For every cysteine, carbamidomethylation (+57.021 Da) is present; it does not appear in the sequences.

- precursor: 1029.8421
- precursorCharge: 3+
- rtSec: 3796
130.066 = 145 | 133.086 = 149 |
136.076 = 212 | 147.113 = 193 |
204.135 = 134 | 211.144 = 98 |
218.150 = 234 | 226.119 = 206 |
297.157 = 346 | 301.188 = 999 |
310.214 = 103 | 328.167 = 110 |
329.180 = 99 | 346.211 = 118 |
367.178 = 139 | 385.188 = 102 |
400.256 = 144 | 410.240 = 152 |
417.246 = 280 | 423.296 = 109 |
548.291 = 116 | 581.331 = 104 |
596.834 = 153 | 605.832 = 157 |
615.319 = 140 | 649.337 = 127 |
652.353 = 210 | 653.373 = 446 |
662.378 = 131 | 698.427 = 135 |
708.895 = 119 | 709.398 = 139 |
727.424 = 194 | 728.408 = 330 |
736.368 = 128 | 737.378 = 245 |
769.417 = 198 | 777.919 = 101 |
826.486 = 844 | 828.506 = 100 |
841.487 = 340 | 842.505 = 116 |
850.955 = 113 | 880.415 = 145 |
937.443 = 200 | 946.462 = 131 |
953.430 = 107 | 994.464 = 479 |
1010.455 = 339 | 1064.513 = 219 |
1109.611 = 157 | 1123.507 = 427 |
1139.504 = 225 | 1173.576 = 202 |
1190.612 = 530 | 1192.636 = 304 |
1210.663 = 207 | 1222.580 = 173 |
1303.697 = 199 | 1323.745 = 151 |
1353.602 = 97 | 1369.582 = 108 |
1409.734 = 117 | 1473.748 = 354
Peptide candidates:
  VPLIGFAGAPWTLM(ox)TYMVEGGGSSTMAQAK (low, 60%)
  VPLIGFAGAPWTLMTYM(ox)VEGGGSSTMAQAK (low, 40%)
Protein's organism: Homo sapiens
What each peak is for the leading candidate:
136.076 Imm-Y
147.113 y1
218.150 y2
226.119 int GAP
297.157 int AGAP
310.214 b3
329.180 y3-NH3
346.211 y3
367.178 int PWT-H2O
385.188 int PWT
417.246 y4
423.296 b4
548.291 y5
649.337 y6
698.427 b7
736.368 y7
826.486 b9
880.415 y9
937.443 y10
994.464 y11
1109.611 b11
1123.507 y12
1192.636 b12-H2O
1210.663 b12
1222.580 y13
1323.745 b13
1353.602 y14

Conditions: Sample organism: Homo sapiens. Enzyme used for proteolysis: trypsin. Fragmentation mode: HCD.